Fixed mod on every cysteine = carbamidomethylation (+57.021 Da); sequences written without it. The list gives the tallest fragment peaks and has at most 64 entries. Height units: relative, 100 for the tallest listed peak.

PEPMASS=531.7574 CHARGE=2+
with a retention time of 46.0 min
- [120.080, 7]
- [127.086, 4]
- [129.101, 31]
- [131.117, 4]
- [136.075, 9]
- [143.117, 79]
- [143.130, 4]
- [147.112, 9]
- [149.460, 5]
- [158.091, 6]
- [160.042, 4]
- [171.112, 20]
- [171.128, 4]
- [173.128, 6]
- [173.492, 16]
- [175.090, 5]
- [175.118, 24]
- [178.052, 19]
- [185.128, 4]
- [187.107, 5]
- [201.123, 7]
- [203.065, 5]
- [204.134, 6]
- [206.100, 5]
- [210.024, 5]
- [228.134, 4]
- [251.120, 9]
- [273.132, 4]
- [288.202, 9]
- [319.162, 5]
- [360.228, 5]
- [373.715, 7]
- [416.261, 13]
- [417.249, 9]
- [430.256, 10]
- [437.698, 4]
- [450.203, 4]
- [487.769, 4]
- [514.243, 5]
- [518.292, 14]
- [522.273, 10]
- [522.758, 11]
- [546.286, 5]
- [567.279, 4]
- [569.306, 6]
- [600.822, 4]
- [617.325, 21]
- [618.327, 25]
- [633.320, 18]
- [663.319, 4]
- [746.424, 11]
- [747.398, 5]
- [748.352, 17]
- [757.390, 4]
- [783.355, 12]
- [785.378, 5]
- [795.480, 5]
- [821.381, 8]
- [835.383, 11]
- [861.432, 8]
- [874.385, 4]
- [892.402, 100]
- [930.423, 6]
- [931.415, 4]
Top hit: GIGSDDTELR
Posterior probability: 99%
Runners-up: none close
Modifications: none
Calculated monoisotopic mass: 1061.4989 Da
Precursor error: +1.3 ppm
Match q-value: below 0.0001
Identified fragments:
143.12,a2
158.09,y1-NH3
171.11,b2
175.12,y1
203.07,int. SD
228.13,b3
288.20,y2
417.25,y3
437.70,y8-H2O++
518.29,y4
522.76,prec-H2O++
633.32,y5
748.35,y6
835.38,y7
874.39,y8-H2O
892.40,y8

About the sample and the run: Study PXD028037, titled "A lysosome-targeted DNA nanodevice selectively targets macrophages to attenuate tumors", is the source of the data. The material is from Mus musculus. The study asks why tumor-associated macrophages cross-present antigens poorly, linking this to hyperactive lysosomal cysteine protease activity, and tests a lysosome-targeted DNA nanodevice (E64-DNA) that inhibits these proteases in mouse tumor models. Proteomics compared whole-cell lysates of M1 and M2 bone marrow-derived macrophages and sorted M1-like and M2-like tumor-associated macrophages. Digestion: trypsin. The spectra come from Orbitrap Fusion Lumos, and fragmentation was by HCD.